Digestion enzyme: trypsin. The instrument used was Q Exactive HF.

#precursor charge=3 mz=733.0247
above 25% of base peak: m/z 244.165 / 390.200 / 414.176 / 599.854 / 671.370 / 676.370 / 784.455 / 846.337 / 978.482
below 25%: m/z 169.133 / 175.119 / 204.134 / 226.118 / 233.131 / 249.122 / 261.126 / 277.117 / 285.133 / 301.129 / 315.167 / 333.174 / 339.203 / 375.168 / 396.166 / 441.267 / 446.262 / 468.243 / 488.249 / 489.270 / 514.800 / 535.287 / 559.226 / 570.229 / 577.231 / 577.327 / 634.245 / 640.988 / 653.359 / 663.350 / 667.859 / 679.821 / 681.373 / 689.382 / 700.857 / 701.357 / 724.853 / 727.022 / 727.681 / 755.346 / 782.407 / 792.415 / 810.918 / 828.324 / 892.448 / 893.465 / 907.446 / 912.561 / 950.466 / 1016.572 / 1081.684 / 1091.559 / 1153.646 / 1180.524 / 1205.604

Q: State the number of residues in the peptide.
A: A total of 19 residues.

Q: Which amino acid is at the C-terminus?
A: Lysine, i.e. K.

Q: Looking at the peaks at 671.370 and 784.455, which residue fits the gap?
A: The two peaks differ by 113.085; this matches leucine or isoleucine (L/I), residue mass 113.084.

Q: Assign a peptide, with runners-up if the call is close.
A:
1) EFHYGPDPNNNKIPQLEGK - 0.99

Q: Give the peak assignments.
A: 204.13 (y2); 226.12 (PQ internal); 249.12 (a2); 277.12 (b2); 285.13 (FH internal); 301.13 (HY internal); 315.17 (y3-H2O); 333.17 (y3); 339.20 (IPQ internal); 396.17 (b3-H2O); 414.18 (b3); 446.26 (y4); 468.24 (PQLE internal); 559.23 (b4-H2O); 577.23 (b4); 640.99 (y17+++); 653.36 (y6-H2O); 667.86 (y12-NH3++); 671.37 (y6); 676.37 (y12++); 727.02 (prec-H2O+++); 755.35 (b13-NH3++); 782.41 (y14++); 784.46 (y7); 810.92 (y15++); 828.32 (b7-H2O); 846.34 (b7); 892.45 (y16++)